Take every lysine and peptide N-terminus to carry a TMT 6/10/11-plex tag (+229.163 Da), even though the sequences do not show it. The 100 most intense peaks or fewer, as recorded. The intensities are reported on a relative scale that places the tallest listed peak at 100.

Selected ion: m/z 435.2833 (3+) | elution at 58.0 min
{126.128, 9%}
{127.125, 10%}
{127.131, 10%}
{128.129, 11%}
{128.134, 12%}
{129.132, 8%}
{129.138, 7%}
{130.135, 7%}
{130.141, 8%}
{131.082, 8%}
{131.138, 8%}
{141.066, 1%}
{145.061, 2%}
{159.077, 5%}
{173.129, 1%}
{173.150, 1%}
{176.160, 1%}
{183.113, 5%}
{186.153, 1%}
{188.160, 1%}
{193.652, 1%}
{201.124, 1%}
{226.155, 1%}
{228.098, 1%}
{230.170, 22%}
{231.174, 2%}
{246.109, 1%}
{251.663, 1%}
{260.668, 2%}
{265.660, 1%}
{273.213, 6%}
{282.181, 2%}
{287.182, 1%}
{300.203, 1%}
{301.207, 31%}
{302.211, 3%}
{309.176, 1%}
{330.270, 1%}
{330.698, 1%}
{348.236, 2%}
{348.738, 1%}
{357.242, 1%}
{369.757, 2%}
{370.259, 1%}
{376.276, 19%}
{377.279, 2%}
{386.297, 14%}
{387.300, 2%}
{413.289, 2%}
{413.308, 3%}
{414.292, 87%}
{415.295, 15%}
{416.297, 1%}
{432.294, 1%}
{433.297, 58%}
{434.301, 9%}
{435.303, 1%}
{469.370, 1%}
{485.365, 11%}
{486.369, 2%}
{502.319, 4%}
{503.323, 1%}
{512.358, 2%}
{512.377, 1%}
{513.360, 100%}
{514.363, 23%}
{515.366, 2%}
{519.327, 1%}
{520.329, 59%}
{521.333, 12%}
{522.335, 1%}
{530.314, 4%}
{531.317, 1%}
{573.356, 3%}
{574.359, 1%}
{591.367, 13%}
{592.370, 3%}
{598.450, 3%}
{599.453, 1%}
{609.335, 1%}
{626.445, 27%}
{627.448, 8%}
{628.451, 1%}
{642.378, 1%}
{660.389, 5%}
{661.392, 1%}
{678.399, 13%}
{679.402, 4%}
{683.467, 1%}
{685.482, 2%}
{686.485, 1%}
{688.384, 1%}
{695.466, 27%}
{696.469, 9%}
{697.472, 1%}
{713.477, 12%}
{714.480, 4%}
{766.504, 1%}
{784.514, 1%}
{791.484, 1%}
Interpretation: AIVLSASGK - firm, 99%
Mods: only the fixed ones
Formula: C53[13C]8H108N12[15N]2O16
Precursor mass error: +0.3 ppm
Intensity explained: 96%
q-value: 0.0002
Source protein: Delta(3,5)-Delta(2,4)-dienoyl-CoA isomerase, mitochondrial (Dmel\CG9577, Q9W5W8)
Location: 89-97
Protein's organism: Drosophila melanogaster
Peak assignments: 126.128 reporter | 127.125 reporter | 127.131 reporter | 128.129 reporter | 128.134 reporter | 129.132 reporter | 129.138 reporter | 130.135 reporter | 130.141 reporter | 131.082 SA-CO internal | 131.138 reporter | 141.066 SA-H2O internal | 145.061 SG internal | 159.077 SA internal | 173.129 LS-CO internal | 183.113 LS-H2O internal | 201.124 LS internal | 228.098 SAS-H2O internal | 230.170 tag ion | 231.174 tag ion+i | 246.109 SAS internal | 251.663 y3-H2O^2 | 260.668 y3^2 | 273.213 a1 | 287.182 y4-H2O^2 | 301.207 b1 | 302.211 b1+i | 330.698 y5-H2O^2 | 376.276 y1 | 377.279 y1+i | 386.297 a2 | 387.300 a2+i | 414.292 b2 | 415.295 b2+i | 416.297 b2+2i | 433.297 y2 | 434.301 y2+i | 435.303 y2+2i | 485.365 a3 | 486.369 a3+i | 502.319 y8^2 | 513.360 b3 | 514.363 b3+i | 515.366 b3+2i | 520.329 y3 | 521.333 y3+i | 522.335 y3+2i | 573.356 y4-H2O | 574.359 y4-H2O+i | 591.367 y4 | 592.370 y4+i | 598.450 a4 | 599.453 a4+i | 626.445 b4 | 627.448 b4+i | 628.451 b4+2i | 660.389 y5-H2O | 661.392 y5-H2O+i | 678.399 y5 | 679.402 y5+i | 685.482 a5 | 686.485 a5+i | 695.466 b5-H2O | 696.469 b5-H2O+i | 697.472 b5-H2O+2i | 713.477 b5 | 714.480 b5+i | 766.504 b6-H2O | 784.514 b6 | 791.484 y6

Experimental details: Sample from Drosophila melanogaster. The study asks how the skeletal muscle proteome of Drosophila changes with age, as part of work on the ubiquitin-conjugating enzyme UBE2D/eff in proteostasis. Thoraces from young (1-week) and old (8-week) male w1118 flies (5 biological replicates each) were TMT-labelled, pooled and fractionated, so every run holds all samples. The proteins were cleaved with trypsin. Note that the data were acquired on Orbitrap Fusion with HCD fragmentation.